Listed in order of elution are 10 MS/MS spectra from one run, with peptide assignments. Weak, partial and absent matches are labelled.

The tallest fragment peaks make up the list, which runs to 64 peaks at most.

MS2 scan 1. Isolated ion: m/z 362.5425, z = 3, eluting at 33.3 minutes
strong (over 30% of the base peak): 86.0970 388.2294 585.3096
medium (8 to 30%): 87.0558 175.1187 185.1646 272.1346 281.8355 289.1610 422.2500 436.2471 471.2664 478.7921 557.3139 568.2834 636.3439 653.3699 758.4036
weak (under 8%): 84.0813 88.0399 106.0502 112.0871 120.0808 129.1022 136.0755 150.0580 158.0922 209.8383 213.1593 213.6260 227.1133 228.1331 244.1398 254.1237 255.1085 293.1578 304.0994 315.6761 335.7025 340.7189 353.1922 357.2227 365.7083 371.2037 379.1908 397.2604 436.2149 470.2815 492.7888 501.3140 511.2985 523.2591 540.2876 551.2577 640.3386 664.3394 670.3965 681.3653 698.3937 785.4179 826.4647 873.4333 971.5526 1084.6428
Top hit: SRLNNIVNR (0.99)
Molecular formula: C44H80N18O14
Precursor mass error: -4.1 ppm
Source protein: B-cell lymphoma 6 protein (BCL6, P41182)
Order not shown by the fragments: S1-R2
Marked peaks:
immonium L/I 86.0970
immonium N 87.0558
immonium R-17 112.0871
y1-17 158.0922
y1 175.1187
internal IV-28 185.1646
internal IV 213.1593
b2-17 227.1133
internal LN 228.1331
b2 244.1398
y2-17 272.1346
y2 289.1610
b5^2+ 293.1578
b3 357.2227
y3-17 371.2037
y3 388.2294
b4 471.2664
y4 501.3140
a5 557.3139
b5-17 568.2834
b5 585.3096
a6 670.3965
b6-17 681.3653
b6 698.3937

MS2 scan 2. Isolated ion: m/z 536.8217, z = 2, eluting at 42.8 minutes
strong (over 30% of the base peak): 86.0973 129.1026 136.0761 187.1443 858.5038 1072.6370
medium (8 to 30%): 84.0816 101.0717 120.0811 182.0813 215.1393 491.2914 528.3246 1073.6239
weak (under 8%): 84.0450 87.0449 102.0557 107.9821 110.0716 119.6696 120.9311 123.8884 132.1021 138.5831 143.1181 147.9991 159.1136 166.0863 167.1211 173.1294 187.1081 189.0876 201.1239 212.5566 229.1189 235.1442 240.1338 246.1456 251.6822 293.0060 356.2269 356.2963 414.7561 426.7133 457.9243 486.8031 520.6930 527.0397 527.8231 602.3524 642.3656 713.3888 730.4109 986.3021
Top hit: TLKQKVENL (0.90)
Molecular formula: C47H85N13O15
Precursor mass error: +0.0 ppm
Source protein: Rho-associated protein kinase 2 (ROCK2, O75116)
Order not shown by the fragments: T1-L2, K5-E7
Marked peaks:
immonium E-18 84.0450
immonium K-17 84.0816
immonium L/I 86.0973
immonium Q 101.0717
immonium E 102.0557
y1 132.1021
a2 187.1443
b2 215.1393
y2-17 229.1189
y2 246.1456
internal QKV 356.2269
y5 602.3524
y6-17 713.3888
y6 730.4109
y7 858.5038
precursor 1072.6370

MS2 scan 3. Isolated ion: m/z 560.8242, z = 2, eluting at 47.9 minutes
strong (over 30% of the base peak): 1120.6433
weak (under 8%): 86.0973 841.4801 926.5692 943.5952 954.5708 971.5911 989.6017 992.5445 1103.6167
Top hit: KRVRNGFLM (0.90)
Molecular formula: C49H85N17O11S
Precursor mass error: +0.3 ppm
Source protein: Collagen alpha-3(VI) chain (COL6A3, P12111)
Order not shown by the fragments: R2-L8
Marked peaks:
immonium L/I 86.0973
b7-17 841.4801
a8 943.5952
b8-17 954.5708
b8 971.5911
y8 992.5445
precursor 1120.6433

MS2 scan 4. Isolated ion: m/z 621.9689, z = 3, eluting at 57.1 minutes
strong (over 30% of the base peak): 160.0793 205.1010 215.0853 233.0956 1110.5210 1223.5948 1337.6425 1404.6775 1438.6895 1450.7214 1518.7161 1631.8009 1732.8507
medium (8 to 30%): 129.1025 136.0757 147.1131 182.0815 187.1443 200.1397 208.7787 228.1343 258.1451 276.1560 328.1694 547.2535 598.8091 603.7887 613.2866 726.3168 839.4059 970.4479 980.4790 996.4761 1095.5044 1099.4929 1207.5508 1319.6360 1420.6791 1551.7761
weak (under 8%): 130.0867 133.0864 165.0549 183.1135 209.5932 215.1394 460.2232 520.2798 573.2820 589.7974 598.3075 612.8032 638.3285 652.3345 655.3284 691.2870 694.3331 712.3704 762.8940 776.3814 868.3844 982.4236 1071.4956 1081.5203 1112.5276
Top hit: MTLNPRAPTDDDKNIY (0.90)
Molecular formula: C79H126N22O28S
Precursor mass error: +0.9 ppm
Order not shown by the fragments: P5-D11, D12-I15
Marked peaks:
immonium Y 136.0757
y1 182.0815
a2 205.1010
b2-18 215.0853
b2 233.0956
b3-18 328.1694
b4 460.2232
y4-17 520.2798
internal PRAPTD 638.3285
y5 652.3345
y12-17^2+ 694.3331
y12 1404.6775
y13 1518.7161
y14 1631.8009
y15 1732.8507

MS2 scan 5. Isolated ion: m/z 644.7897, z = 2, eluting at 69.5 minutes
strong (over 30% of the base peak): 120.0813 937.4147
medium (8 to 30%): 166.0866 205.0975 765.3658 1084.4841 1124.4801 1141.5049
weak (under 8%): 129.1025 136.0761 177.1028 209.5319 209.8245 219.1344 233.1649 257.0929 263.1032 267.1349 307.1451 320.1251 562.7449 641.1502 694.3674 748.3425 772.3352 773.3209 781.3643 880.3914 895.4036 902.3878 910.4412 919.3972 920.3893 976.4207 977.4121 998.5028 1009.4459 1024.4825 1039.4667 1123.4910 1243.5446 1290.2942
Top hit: no reliable match

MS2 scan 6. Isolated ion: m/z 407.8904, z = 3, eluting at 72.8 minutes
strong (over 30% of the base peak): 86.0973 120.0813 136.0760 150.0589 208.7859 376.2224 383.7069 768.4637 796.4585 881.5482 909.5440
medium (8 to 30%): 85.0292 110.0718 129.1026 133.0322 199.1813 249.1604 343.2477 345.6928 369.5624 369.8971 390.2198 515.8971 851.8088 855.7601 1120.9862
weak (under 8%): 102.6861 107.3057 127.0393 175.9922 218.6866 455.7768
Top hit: KRLNFHLYM (0.85)
Molecular formula: C57H88N16O12S
Precursor mass error: +0.4 ppm
Source protein: Bystin (BYSL, Q13895)
Order not shown by the fragments: K1-H6
Marked peaks:
immonium L/I 86.0973
immonium H 110.0718
immonium F 120.0813
immonium Y 136.0760
y1 150.0589
b6-17^2+ 390.2198
a6 768.4637
b6 796.4585
a7 881.5482
b7 909.5440

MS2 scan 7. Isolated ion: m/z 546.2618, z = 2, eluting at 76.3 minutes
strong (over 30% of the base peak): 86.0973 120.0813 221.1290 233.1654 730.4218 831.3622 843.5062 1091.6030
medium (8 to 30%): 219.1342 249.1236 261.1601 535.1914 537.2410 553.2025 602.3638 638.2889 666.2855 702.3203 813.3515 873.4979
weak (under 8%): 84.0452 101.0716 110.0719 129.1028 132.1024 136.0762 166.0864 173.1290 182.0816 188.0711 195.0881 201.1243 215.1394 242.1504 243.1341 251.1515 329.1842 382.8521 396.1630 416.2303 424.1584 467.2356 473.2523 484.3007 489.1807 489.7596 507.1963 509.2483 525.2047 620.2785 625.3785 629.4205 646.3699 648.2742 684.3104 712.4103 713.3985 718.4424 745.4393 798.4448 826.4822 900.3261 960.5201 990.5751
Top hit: FIEGGDGHLF (0.95)
Molecular formula: C51H70N12O15
Precursor mass error: +0.6 ppm
Source protein: Periostin (POSTN, Q15063)
Order not shown by the fragments: F1-I2, G4-D6
Marked peaks:
immonium E-18 84.0452
immonium L/I 86.0973
immonium H 110.0719
immonium F 120.0813
y1 166.0864
internal GH 195.0881
internal IE-28 215.1394
a2 233.1654
internal IE 243.1341
internal HL 251.1515
b2 261.1601
y3 416.2303
y4 473.2523
y7-18 684.3104
y7 702.3203
b8 813.3515
y8 831.3622
Likely interfering peptide: TFIQRVQSL [z=2] - y1 132.1024, y2 219.1342, b2 249.1236, y5 602.3638, b5 646.3699, y6 730.4218, b6 745.4393, y7 843.5062, b7 873.4979, y8 990.5751

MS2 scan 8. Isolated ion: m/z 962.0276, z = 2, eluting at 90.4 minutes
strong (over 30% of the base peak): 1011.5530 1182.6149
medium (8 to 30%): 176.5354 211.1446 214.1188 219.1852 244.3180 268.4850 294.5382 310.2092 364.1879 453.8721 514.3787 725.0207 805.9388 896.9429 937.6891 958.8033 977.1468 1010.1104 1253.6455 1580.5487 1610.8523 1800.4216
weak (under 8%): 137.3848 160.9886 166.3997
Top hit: VNVPLFAGNPQLQEQLR (0.90)
Molecular formula: C86H139N25O25
Precursor mass error: +1.7 ppm
Source protein: Ubiquilin-4 (UBQLN4, Q9NRR5)
Order not shown by the fragments: V1-N2, P4-F6, G8-N9, P10-R17
Marked peaks:
internal PL 211.1446
b2 214.1188
internal VPL 310.2092
y14^2+ 805.9388
y8 1011.5530
y10 1182.6149
y11 1253.6455
y14 1610.8523

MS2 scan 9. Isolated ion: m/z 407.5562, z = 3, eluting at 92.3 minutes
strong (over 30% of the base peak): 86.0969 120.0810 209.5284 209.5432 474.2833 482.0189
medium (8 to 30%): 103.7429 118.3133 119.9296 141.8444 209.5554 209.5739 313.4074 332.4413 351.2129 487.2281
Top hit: SRQDFLWRL (0.70)
Marked peaks:
immonium L/I 86.0969
immonium F 120.0810
y3 474.2833
b4 487.2281

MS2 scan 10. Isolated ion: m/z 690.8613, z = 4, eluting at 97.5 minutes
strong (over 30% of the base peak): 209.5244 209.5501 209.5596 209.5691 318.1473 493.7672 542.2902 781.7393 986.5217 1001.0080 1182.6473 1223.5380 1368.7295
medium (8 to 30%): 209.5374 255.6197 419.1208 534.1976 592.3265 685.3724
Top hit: KEKRTDDIPVWDQEFLKVDQGTL (0.90)
Molecular formula: C123H194N32O40
Precursor mass error: +1.1 ppm
Source protein: S-phase kinase-associated protein 1 (SKP1, P63208)
Order not shown by the fragments: K1-I8, D12-L16, K17-D19, Q20-L23
Marked peaks:
b8^2+ 493.7672
b9^2+ 542.2902
b19^3+ 781.7393
b8 986.5217
b16^2+ 1001.0080
b10 1182.6473
b11 1368.7295

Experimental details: The sample material stems from Homo sapiens. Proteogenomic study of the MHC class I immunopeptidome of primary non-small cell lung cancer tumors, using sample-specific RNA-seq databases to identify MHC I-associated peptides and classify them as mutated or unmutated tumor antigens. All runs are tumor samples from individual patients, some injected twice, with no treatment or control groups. Conditions of this sample: material: lung tumor tissue; clinical group: non-small cell lung carcinoma; extract: MHC class I immunoprecipitation (W6/32), eluted peptides. The peptides were not produced by a protease digestion step. Note that the instrument was orbitrap.